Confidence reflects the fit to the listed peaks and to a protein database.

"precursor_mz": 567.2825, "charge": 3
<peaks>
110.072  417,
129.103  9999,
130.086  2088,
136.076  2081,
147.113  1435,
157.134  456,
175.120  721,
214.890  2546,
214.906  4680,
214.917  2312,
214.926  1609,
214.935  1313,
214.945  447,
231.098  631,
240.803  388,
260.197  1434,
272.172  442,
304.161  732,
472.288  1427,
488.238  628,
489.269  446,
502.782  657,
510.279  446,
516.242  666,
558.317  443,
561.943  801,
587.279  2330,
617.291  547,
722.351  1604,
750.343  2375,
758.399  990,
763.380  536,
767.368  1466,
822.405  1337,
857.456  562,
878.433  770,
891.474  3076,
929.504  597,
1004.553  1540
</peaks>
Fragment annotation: y1 +K 147.113, y2 +L 260.197, y7 822.405, b4 516.242, b5 +A 587.279, b6 +Y 750.343, b7 +K 878.433, y1-H2O 129.103, y1-NH3 130.086, a6 722.351, immonium Y 136.076
Proposed peptide: RTEEAYKNAM[Oxidation]TELK (prob. 90%)
Explained intensity: 46% | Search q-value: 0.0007 | Source protein: Ceramide transfer protein (CERT1, Q9Y5P4) | Location: 286-299 | Protein's organism: Homo sapiens | Neutral mass: 1698.826 Da

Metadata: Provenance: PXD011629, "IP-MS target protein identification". Recorded for this sample: material: SDS-PAGE gel band of immunoprecipitate; treatment: immunoprecipitation with monoclonal antibody; extract: antibody pull-down, in-gel digest. Proteolytic enzyme: trypsin. Precursor fragmentation: HCD.